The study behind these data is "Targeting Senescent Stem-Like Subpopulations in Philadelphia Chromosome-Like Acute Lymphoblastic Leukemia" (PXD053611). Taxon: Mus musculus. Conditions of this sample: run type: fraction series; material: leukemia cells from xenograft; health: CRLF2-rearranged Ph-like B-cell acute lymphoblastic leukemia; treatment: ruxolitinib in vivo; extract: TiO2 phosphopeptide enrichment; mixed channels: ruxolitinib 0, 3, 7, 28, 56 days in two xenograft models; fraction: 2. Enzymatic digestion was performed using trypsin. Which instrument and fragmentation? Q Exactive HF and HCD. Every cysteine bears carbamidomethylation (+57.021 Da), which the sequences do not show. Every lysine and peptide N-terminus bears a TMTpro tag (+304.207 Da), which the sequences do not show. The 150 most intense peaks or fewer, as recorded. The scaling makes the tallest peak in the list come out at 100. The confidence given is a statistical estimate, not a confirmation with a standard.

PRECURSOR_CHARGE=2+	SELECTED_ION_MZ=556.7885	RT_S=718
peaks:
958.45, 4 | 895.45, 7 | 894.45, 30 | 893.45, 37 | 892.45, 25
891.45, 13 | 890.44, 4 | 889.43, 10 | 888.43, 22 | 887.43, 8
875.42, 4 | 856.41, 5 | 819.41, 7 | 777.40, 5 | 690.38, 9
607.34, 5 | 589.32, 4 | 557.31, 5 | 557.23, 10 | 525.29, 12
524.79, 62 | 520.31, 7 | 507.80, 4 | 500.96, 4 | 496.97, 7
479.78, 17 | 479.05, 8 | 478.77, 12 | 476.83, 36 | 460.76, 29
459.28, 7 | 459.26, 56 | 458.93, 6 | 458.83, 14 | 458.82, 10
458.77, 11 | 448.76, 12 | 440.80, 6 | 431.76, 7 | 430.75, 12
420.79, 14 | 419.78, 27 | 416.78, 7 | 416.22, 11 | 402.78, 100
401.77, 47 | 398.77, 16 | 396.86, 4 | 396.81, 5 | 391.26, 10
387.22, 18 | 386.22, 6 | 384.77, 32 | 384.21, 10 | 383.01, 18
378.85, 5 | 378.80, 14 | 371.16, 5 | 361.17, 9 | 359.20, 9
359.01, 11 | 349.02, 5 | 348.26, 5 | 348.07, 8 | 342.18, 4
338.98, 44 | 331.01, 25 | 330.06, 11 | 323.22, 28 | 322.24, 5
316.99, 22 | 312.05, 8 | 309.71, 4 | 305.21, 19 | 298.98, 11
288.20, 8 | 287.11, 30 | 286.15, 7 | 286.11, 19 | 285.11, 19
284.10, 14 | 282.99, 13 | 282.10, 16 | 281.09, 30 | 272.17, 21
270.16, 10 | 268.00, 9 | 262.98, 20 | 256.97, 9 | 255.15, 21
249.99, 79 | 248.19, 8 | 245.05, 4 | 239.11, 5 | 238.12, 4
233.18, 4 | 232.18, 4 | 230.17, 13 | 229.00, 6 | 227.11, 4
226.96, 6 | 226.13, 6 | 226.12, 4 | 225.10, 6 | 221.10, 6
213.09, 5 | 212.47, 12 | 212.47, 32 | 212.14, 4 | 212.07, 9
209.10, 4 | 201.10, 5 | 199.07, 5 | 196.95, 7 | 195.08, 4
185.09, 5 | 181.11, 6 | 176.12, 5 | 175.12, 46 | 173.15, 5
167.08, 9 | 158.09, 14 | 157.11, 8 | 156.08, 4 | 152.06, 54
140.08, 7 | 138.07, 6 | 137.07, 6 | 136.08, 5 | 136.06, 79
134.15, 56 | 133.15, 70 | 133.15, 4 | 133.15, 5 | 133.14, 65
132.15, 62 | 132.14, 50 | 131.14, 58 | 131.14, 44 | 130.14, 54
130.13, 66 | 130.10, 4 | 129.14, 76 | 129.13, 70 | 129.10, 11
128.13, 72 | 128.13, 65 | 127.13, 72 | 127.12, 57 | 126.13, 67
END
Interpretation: NTSM[+15.9949]SPR (90%)
Elemental formula: C38[13C]7H78N12[15N]2O16S
Calculated mass: 1111.5616 Da
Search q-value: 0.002
Measured neutral mass: 1111.562 Da
Order not shown by the fragments: N1-T2
What each peak is: 126.13 = reporter ion | 127.12 = reporter ion | 127.13 = reporter ion | 128.13 = reporter ion | 128.13 = reporter ion | 129.13 = reporter ion | 129.14 = reporter ion | 130.13 = reporter ion | 130.14 = reporter ion | 131.14 = reporter ion | 131.14 = reporter ion | 132.14 = reporter ion | 132.15 = reporter ion | 133.14 = reporter ion | 133.15 = reporter ion | 133.15 = reporter ion | 133.15 = reporter ion | 134.15 = reporter ion | 157.11 = y1-18 | 158.09 = y1-17 | 175.12 = y1 | 176.12 = y1 13C | 255.15 = y2-17 | 272.17 = y2 | 305.21 = cleaved tag | 342.18 = y3-17 | 359.20 = y3 | 391.26 = a1 | 520.31 = b2 | 524.79 = p-64(2+) | 525.29 = p-64(2+) 13C | 589.32 = b3-18 | 607.34 = b3 | 690.38 = b4-64 | 777.40 = b5-64